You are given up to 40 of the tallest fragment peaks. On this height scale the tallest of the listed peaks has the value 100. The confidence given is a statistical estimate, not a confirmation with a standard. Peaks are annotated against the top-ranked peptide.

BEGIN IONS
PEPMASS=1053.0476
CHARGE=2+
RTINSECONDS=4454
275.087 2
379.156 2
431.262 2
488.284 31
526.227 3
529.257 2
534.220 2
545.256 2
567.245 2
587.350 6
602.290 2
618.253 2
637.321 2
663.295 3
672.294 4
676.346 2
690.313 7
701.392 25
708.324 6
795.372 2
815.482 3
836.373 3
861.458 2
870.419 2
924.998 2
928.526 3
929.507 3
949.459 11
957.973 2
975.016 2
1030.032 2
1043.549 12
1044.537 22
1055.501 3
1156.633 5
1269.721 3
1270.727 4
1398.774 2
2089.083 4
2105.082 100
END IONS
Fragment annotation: 431.262 [y(4)], 488.284 [y(5) +G], 587.350 [y(6) +V], 701.392 [y(7) +N], 928.526 [y(9) +NI], 1043.549 [y(10) +D], 1156.633 [y(11) +I], 1269.721 [y(12) +L], 975.016 [y(18)++], 708.324 [b(7)], 836.373 [b(8) +Q], 949.459 [b(9) +L], 690.313 [b(7)-H2O], 1044.537 [p-NH3++], 2105.082 [p], 1270.727 [y(12) isotope]
What it could be:
  GVTESSFQLIDNINVGGQVK - 99%
Chemical formula: C91H149N25O32 | Calculated mass: 2104.0800 Da | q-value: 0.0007 | Source protein: Lipocalin-like domain-containing protein (SAMN05444388_103242, A0A1M5KWN4) | Position in protein: 136-155 | Protein's organism: Flavobacterium johnsoniae | Residues whose order the peaks leave open: G1-V2, T3-F7, N12-I13, G17-K20

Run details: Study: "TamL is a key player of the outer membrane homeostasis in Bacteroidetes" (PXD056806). The sample material stems from Flavobacterium johnsoniae. The sample: medium: CYE medium. Protease for the digest: trypsin. Recorded on timsTOF Pro.